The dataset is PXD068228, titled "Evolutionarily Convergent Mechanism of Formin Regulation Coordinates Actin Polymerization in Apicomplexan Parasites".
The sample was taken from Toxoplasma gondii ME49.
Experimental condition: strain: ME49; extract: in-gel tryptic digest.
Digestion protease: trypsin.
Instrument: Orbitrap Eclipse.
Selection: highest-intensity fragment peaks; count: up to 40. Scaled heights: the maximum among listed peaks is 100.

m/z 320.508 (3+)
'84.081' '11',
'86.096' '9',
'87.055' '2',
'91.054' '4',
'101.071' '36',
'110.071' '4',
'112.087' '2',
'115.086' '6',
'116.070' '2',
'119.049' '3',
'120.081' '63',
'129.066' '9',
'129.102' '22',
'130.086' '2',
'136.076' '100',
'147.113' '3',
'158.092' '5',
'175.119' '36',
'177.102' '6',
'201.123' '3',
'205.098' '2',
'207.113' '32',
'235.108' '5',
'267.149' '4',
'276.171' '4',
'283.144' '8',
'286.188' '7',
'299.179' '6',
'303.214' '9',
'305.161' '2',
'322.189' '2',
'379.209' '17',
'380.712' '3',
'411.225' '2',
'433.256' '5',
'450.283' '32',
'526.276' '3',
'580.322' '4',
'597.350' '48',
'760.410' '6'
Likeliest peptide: GAAYFFKR - high
Calculated mass: 958.5025 Da
Share of listed intensity explained: 80%
Cleavages seen: 6 of 7
Precursor neutral mass: 958.502 Da
Peak annotations: 84.081 (immonium K-NH3); 101.071 (a2); 112.087 (immonium R-NH3); 120.081 (immonium F); 129.066 (b2); 136.076 (immonium Y); 158.092 (y1-NH3); 175.119 (y1); 207.113 (int AY-CO); 235.108 (int AY); 276.171 (int FK); 286.188 (y2-NH3); 299.179 (y4(2+)); 303.214 (y2); 380.712 (y5(2+)); 433.256 (y3-NH3); 450.283 (y3); 580.322 (y4-NH3); 597.350 (y4); 760.410 (y5)